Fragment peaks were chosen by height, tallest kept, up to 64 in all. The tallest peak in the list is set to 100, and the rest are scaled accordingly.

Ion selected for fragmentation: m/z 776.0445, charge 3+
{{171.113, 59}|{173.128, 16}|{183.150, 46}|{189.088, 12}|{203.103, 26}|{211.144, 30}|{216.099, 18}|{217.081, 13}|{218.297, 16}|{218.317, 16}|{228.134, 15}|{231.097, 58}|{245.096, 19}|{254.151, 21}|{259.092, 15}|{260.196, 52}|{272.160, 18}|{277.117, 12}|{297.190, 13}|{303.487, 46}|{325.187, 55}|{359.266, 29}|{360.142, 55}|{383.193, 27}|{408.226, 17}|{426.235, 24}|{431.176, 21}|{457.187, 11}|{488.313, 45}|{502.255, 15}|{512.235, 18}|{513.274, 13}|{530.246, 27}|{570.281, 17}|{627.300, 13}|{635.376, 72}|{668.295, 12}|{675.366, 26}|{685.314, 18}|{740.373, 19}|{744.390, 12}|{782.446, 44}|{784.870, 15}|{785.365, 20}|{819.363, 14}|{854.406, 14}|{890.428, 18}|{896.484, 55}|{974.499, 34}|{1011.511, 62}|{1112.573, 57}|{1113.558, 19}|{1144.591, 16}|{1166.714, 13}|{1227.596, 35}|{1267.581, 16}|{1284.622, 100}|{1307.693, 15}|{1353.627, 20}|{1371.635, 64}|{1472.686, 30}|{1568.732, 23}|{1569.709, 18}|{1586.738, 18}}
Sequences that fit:
  AVTEEPINTSGDTDNFFEVLK (prob. 0.99)
Modified residues: none
Formula: C102H156N24O38
Precursor mass error: +4.5 ppm
Intensity explained: 77%
Protein match: Transgelin (Chd64, Q9VZI1)
Organism: Drosophila melanogaster
Measured neutral mass: 2325.112 Da
Order not shown by the fragments: A1-V2, L20-K21
Annotated peaks: 171.113: b2, 183.150: internal PI-CO, 189.088: internal TS, 203.103: internal TE-CO, 211.144: internal PI, 216.099: internal NT, 217.081: internal DT, 228.134: internal IN, 231.097: internal TE, 254.151: b3-H2O, 259.092: internal EE, 260.196: y2, 272.160: b3, 277.117: internal FE, 325.187: internal PIN, 359.266: y3, 360.142: internal TEE, 383.193: b4-H2O, 426.235: internal PINT, 488.313: y4, 512.235: b5-H2O, 530.246: b5, 627.300: b6, 635.376: y5, 740.373: b7, 782.446: y6, 784.870: y14-H2O^2+, 785.365: y14-NH3^2+, 890.428: y16-NH3^2+, 896.484: y7, 1011.511: y8, 1112.573: y9, 1227.596: y10, 1267.581: y11-NH3, 1284.622: y11, 1353.627: y12-H2O, 1371.635: y12, 1472.686: y13, 1568.732: y14-H2O, 1569.709: y14-NH3, 1586.738: y14

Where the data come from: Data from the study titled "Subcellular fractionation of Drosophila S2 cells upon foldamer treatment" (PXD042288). The sample was sourced from Drosophila melanogaster. Conditions of this sample: material: cultured cells; medium: Schneider's Drosophila medium; time: 48 h. The digestion used trypsin. Spectra from Q Exactive HF, fragmentation method HCD.